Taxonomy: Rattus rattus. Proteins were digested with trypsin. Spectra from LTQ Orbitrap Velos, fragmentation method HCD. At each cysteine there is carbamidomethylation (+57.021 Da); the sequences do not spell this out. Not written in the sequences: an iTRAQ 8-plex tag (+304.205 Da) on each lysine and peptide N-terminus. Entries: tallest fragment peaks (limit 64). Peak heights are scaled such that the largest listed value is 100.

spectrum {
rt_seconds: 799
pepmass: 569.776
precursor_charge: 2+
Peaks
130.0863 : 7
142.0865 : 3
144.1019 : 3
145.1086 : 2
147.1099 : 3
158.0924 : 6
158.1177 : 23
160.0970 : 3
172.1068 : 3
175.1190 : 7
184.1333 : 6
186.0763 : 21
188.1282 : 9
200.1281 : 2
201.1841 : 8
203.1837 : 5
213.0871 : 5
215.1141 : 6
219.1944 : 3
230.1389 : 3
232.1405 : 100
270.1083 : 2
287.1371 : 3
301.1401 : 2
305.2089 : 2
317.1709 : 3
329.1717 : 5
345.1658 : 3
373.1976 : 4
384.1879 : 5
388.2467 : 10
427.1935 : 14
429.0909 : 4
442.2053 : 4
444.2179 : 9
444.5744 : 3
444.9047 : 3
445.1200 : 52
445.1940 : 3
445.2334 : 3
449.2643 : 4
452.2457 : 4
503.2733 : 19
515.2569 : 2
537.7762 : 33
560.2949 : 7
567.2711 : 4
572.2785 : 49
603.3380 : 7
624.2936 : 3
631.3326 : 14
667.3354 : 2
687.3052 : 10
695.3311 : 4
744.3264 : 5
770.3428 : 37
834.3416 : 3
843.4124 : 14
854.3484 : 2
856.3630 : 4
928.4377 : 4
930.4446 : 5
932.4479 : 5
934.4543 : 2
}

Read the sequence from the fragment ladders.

Given a precursor m/z of 569.776 and a charge of 2+, the neutral mass equals 1137.537 Da.

For the y series, read from the C-terminus and start from water plus a proton (19.018):
y1 175.1190: +156.1012 = R
y2 232.1405: +57.0215 = G
y4 444.2179: +212.0774 = a mass that would fit D + P
y5 515.2569: +71.0390 = A
y6 572.2785: +57.0216 = G
y7 687.3052: +115.0267 = D
Beyond the last y ion, up to the whole peptide (MH+): 451.24 = M(+15.99) with the terminal +304.21

The b series is read from the N-terminus and starts from a proton (1.007):
b1 452.2457: +451.2384 = M(+15.99) with the terminal +304.21
b2 567.2711: +115.0254 = D
b3 624.2936: +57.0225 = G
b4 695.3311: +71.0375 = A

The steps fix M(ox)DGA{212.0774}GR, where a mass stands for residues that they leave open.

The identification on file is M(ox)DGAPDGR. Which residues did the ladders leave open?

The gap of 212.0774 is PD, calculated 212.080.
Whole peptide: calculated 1137.539 Da, measured 1137.537.

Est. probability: 99%
Annotated peaks: 158.0924 = y1-NH3 | 175.1190 = y1 | 215.1141 = y2-NH3 | 232.1405 = y2 | 270.1083 = int(PDG) | 305.2089 = whole tag | 427.1935 = y4-NH3 | 444.2179 = y4 | 452.2457 = b1 | 503.2733 = b2-CH4SO | 515.2569 = y5 | 537.7762 = precursor-CH4SO(2+) | 560.2949 = b3-CH4SO | 567.2711 = b2 | 572.2785 = y6 | 624.2936 = b3 | 631.3326 = b4-CH4SO | 667.3354 = a4 | 687.3052 = y7 | 695.3311 = b4 | 843.4124 = b6-CH4SO